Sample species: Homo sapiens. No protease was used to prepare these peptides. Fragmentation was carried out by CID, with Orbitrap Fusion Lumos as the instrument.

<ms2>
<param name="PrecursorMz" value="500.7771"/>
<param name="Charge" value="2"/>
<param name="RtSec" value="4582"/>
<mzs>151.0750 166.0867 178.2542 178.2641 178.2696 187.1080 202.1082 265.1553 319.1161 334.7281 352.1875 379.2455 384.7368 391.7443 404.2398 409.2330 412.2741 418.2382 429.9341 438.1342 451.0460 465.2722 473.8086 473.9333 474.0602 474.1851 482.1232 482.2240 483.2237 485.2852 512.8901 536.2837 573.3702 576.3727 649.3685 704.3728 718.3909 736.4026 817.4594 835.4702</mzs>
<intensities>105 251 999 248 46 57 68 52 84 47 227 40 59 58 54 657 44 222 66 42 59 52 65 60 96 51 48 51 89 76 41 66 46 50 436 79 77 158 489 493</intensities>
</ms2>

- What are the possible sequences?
  DHVALLSVF
Probability: 0.99
Alternative assignments: none

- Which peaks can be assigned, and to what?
  y1 +F 166.0867; y2 +V 265.1553; y3 +S 352.1875; y4 +L 465.2722; b5 536.2837; b6 +L 649.3685; b7 +S 736.4026; b8 +V 835.4702; b8^2 418.2382; b7-18 718.3909; b8-18 817.4594; b8-18^2 409.2330; internal SV 187.1080

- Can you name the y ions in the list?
  y1, y2, y3 and y4.

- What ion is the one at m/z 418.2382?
  m/z 418.2382, ion b8^2, the first 8 residues (DHVALLSV), charge 2+.

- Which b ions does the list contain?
  b5, b6, b7 and b8.